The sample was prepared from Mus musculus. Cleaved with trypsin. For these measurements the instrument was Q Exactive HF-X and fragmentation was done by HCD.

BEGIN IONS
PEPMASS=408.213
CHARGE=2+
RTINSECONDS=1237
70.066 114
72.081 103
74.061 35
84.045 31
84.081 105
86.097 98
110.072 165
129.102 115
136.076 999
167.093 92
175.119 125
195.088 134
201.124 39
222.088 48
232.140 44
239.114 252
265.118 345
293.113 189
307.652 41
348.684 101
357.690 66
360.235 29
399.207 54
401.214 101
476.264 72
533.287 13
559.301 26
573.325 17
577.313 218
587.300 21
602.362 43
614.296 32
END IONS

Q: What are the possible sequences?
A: THTMLGR (0.99)

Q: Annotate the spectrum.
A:
* 74.061 = a1+
* 86.097 = immonium L/I
* 110.072 = immonium H
* 175.119 = y1+
* 232.140 = y2+
* 239.114 = b2+
* 348.684 = y6-H2O++
* 357.690 = y6++
* 399.207 = parent-H2O++
* 476.264 = y4+
* 559.301 = y5-H2O+
* 577.313 = y5+

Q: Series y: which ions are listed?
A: y1, y2, y4, y5 and y6.

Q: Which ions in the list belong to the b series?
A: b2.